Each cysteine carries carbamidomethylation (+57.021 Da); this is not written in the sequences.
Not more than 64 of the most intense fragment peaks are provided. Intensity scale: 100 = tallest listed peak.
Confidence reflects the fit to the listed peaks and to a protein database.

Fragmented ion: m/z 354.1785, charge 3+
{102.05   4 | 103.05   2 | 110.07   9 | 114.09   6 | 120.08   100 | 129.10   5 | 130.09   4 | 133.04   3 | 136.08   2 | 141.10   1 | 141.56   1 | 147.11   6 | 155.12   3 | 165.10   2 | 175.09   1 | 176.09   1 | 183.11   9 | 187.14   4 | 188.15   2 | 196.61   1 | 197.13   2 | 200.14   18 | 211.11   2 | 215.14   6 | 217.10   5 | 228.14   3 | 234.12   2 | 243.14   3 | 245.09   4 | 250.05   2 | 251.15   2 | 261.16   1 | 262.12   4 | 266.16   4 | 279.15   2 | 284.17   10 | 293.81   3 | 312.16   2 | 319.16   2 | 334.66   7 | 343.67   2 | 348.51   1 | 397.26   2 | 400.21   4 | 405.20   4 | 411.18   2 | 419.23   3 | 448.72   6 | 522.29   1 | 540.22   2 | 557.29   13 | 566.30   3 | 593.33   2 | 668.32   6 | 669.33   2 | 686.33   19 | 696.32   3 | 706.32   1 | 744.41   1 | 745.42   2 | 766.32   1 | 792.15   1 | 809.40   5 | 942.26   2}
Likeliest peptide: FNLECLHK (0.99)
Modifications: only the fixed ones | Elemental formula: C47H73N13O13S | Calculated mass: 1059.5172 Da | Intensity explained: 75% | Bonds covered: 6 of 7 | Protein's organism: Homo sapiens | Precursor neutral mass: 1059.514 Da | Residues whose order the peaks leave open: F1-N2
Fragment assignments: 102.05 is Imm-E, 110.07 is Imm-H, 120.08 is Imm-F, 129.10 is y1-H2O, 130.09 is y1-NH3, 133.04 is Imm-C(cam), 147.11 is y1, 200.14 is internal NL-CO, 215.14 is internal LE-CO, 228.14 is internal NL, 234.12 is a2, 243.14 is internal LE, 245.09 is b2-NH3, 251.15 is internal LH, 262.12 is b2, 266.16 is y2-H2O, 279.15 is y4^2+, 284.17 is y2, 334.66 is y5-H2O^2+, 343.67 is y5^2+, 348.51 is precursor-NH3^3+, 397.26 is y3, 400.21 is y6^2+, 411.18 is internal CLH, 448.72 is y7-NH3^2+, 540.22 is internal ECLH, 557.29 is y4, 668.32 is y5-H2O, 686.33 is y5

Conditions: Biological source: Homo sapiens. Protein digestion was performed with trypsin. How were the ions fragmented? By HCD.